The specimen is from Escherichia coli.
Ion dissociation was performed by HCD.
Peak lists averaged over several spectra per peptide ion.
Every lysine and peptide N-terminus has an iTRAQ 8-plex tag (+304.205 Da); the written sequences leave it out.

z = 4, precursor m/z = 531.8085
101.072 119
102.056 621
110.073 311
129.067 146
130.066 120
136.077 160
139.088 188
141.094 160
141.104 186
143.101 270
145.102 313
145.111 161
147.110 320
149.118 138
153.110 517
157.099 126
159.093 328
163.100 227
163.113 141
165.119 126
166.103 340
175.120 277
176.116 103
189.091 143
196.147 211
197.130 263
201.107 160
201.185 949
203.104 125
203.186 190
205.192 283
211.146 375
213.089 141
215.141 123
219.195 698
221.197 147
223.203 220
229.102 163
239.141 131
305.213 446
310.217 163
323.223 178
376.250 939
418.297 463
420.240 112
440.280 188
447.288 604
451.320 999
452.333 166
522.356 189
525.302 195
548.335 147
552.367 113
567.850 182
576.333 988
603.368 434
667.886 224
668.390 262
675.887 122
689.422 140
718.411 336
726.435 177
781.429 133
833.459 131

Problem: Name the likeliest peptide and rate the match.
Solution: AAELTEALRDEGLK
How sure: 99%
Could also be: none

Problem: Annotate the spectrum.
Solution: 451.32: y1, 576.33: b3, 376.25: b1, 102.06: Imm-E, 447.29: b2, 305.21: tag ion, 603.37: y8(2+), 718.41: y10(2+), 668.39: y9(2+) M+1, 667.89: y9(2+), 567.85: y7(2+), 548.34: a3, 689.42: b4, 420.24: y12(4+)